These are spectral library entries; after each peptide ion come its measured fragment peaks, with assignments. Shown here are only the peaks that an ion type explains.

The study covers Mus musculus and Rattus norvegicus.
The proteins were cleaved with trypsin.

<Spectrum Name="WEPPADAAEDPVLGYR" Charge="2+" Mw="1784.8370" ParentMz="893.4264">
<mz>1470.748 1373.695 1090.559 1019.515 949.468 948.466 819.434 767.326 735.864 704.407 687.837 687.334 508.283 395.205 381.175 355.162 316.127 288.134 284.125 266.151 175.119 169.096 159.092 141.102 136.075</mz>
<intensity>617 716 982 1413 879 849 690 2855 10000 7607 1974 1233 605 651 1508 685 996 596 986 733 1951 548 531 532 563</intensity>
<ion>"y(14)" "y(13)" "y(10)" "y(9)" "y(8) 13C" "y(8)" "y(7)" "b(7)" "y(14)²⁺" "y(6)" "y(13)²⁺ 13C" "y(13)²⁺" "y(4)" "y(3)" "PPAD internal" "PADA internal" "b(2)" "a(2)" "PAD internal" "PPA internal" "y(1)" "PA internal" "W immonium" "PA-CO internal" "Y immonium"</ion>
</Spectrum>
Estimated confidence: 99%

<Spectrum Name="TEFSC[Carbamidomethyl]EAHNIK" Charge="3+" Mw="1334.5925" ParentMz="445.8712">
<mz>958.437 871.407 711.377 582.338 553.262 511.299 479.724 436.210 374.241 231.096 203.103 147.113 133.043 130.086 129.102 120.081 110.072 102.055</mz>
<intensity>2121 1811 2088 1537 1069 2409 2680 1634 1733 3346 8389 2725 1058 1559 2682 10000 1479 1150</intensity>
<ion>"y(8)" "y(7)" "y(6)" "y(5)" "y(9)²⁺" "y(4)" "y(8)²⁺" "y(7)²⁺" "y(3)" "b(2)" "a(2)" "y(1)" "C(cam) immonium" "y(1)-NH3" "y(1)-H2O" "F immonium" "H immonium" "E immonium"</ion>
</Spectrum>
Estimated confidence: 99%

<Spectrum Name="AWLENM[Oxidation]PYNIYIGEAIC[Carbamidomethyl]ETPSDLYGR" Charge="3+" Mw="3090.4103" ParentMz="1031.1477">
<mz>1567.695 1411.624 1310.600 1248.572 1197.517 1135.491 1037.496 908.446 807.398 761.330 744.307 710.349 623.314 508.286 500.250 488.252 395.203 391.129 375.166 371.201 300.120 290.080 258.124 232.140 187.072 175.119 159.092 136.076 102.055</mz>
<intensity>728 798 1853 1514 6196 996 2744 4531 10000 1539 964 848 757 3337 750 704 1168 1495 1265 1054 699 1320 1479 1964 1028 869 708 5107 812</intensity>
<ion>"y(14)" "b(11)" "y(11)" "b(10)" "y(10)" "b(9)" "y(9)" "y(8)" "y(7)" "b(6)" "b(6)-NH3" "y(6)" "y(5)" "y(4)" "b(4)" "PYNI internal" "y(3)" "ENM[Oxidation] internal" "PYN internal" "b(3)" "PSD internal" "C[Carbamidomethyl]E internal" "b(2)" "y(2)" "GE internal" "y(1)" "W immonium" "Y immonium" "E immonium"</ion>
</Spectrum>
Estimated confidence: 99%